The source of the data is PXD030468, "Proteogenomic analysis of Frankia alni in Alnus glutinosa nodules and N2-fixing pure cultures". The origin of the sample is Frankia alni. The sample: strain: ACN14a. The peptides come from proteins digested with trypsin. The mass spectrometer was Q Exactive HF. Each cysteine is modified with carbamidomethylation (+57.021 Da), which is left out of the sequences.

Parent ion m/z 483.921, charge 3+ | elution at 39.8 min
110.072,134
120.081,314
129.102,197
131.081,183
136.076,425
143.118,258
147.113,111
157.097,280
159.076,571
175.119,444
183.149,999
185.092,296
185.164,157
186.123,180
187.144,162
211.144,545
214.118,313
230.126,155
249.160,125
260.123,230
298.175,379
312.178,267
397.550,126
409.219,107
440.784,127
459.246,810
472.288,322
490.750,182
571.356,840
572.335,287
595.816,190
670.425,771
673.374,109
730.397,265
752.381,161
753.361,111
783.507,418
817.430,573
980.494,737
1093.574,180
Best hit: TGTPLYSGTIFHR - near certain, 99%
Modifications: none
Elemental formula: C66H100N18O19
Explained intensity: 60%
Cleavages seen: 11 of 12
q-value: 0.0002
Protein match: Peptidyl-prolyl cis-trans isomerase (fkpA, Q0RB00)
Precursor neutral mass: 1448.741 Da
Stretches of unproven order: T1-G2
Ion assignments: [(175.12, "y1"), (312.18, "y2"), (459.25, "y3"), (230.13, "y3^2"), (572.34, "y4"), (673.37, "y5"), (730.40, "y6"), (817.43, "y7"), (409.22, "y7^2"), (980.49, "y8"), (490.75, "y8^2"), (1093.57, "y9"), (595.82, "y10^2"), (397.55, "y10^3"), (159.08, "b2"), (260.12, "b3"), (131.08, "a2"), (183.15, "internal PL-28"), (211.14, "internal PL"), (110.07, "imm(H)"), (120.08, "imm(F)"), (136.08, "imm(Y)")]
Likely also present: SPIVVSPLR [z=2] - b2 185.09, b3 298.18, y4 472.29, y5 571.36, y6 670.43, y7 783.51